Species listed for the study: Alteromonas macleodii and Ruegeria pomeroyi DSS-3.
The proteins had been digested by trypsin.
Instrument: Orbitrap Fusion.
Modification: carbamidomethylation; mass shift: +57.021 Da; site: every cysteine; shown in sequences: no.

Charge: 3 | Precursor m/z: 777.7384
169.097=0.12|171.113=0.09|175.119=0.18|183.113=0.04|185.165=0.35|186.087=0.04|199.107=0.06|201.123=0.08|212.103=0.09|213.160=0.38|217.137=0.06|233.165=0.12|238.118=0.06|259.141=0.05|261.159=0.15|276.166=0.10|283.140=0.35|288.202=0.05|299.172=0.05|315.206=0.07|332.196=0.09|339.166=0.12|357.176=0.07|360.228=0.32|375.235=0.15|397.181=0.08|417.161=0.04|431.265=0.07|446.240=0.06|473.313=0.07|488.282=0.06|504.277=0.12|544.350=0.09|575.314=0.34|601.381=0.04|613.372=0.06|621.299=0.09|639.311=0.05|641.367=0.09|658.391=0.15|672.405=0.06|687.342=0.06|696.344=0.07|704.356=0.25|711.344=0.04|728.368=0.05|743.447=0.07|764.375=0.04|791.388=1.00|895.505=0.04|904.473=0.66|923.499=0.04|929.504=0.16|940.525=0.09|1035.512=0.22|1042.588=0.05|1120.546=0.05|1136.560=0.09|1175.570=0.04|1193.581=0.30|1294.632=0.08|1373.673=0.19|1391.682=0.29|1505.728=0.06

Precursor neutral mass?
The expression (m/z − 1.00728) × 3 evaluates to 2330.193 Da.

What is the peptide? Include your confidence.
LVFLANPANPTGTMISEAEVTR
Match probability: 99%

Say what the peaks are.
y7 at 791.388, y8 at 904.473, b2 at 213.160, a2 at 185.165, internal-ANP at 283.140, y5 at 575.314, b3 at 360.228, y11 at 1193.581, y13 at 1391.682, y6 at 704.356, y9 at 1035.512, y13-H2O at 1373.673, y1 at 175.119, internal-FL at 261.159, b6 at 658.391, y3 at 375.235, y4 at 504.277, internal-FL-CO at 233.165, internal-PA at 169.097, y2 at 276.166, b6-NH3 at 641.367, internal-NP at 212.103, b5 at 544.350, internal-PT-CO at 171.113, b9 at 940.525, y10 at 1136.560, internal-FLA at 332.196, y12 at 1294.632, internal-NPAN at 397.181, internal-IS at 201.123, internal-VFLA at 431.265, y13++ at 696.344, b4 at 473.313, internal-PTGT at 357.176, internal-FLAN at 446.240, y14 at 1505.728, internal-PT at 199.107, y2-NH3 at 259.141, y12-NH3++ at 639.311, internal-LAN at 299.172, internal-IS-H2O at 183.113, b9-NH3 at 923.499, internal-SEAE at 417.161, internal-AN at 186.087, y11-H2O at 1175.570

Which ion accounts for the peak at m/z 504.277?
That peak, m/z 504.277, is y4: the last 4 residues (EVTR), charge 1+.

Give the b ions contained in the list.
b2, b3, b4, b5, b6 and b9.

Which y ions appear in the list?
y1, y2, y3, y4, y5, y6, y7, y8, y9, y10, y11, y12, y13 and y14.

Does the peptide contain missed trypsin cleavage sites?
There are none.